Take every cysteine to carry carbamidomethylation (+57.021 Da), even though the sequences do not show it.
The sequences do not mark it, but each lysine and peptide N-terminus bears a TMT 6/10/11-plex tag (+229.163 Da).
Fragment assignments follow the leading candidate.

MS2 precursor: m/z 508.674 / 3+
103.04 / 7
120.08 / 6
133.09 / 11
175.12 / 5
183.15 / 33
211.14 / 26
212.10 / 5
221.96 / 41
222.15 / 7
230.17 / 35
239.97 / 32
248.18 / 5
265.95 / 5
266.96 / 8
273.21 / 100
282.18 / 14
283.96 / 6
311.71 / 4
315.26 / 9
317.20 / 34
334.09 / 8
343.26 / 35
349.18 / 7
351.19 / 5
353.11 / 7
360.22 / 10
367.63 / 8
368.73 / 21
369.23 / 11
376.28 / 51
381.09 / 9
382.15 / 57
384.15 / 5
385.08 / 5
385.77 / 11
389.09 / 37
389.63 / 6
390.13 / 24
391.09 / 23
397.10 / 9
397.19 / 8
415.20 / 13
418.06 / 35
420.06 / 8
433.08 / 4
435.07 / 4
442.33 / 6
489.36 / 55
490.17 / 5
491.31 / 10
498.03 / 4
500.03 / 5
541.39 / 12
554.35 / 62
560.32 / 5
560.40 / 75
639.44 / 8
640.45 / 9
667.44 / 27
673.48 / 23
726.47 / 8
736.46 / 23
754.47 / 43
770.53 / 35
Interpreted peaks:
376.28 → y1 +K
489.36 → y2 +I
560.40 → y3 +A
673.48 → y4 +L
770.53 → y5 +P
385.77 → y5++
343.26 → b1 +L
554.35 → b3 +PN
667.44 → b4 +L
754.47 → b5 +S
736.46 → b5-H2O
315.26 → a1
639.44 → a4
726.47 → a5
282.18 → int. PLA
230.17 → cleaved tag
First choice: LPNLSPLAIK (0.90)
PTMs: only the fixed ones; Chemical formula: C66[13C]8H128N14[15N]2O17; Monoisotopic mass: 1522.9852 Da; Bonds covered: 8 of 9; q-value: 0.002; Taxon: Mus musculus; Neutral mass: 1523.000 Da; Residues the ladder does not order: P2-N3

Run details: The sample originates from Mus musculus. Conditions of this sample: material: brain; tmt mix: wobbler and wild type; fraction: 12. Protein digestion was performed with trypsin. The peptides were measured on Q Exactive.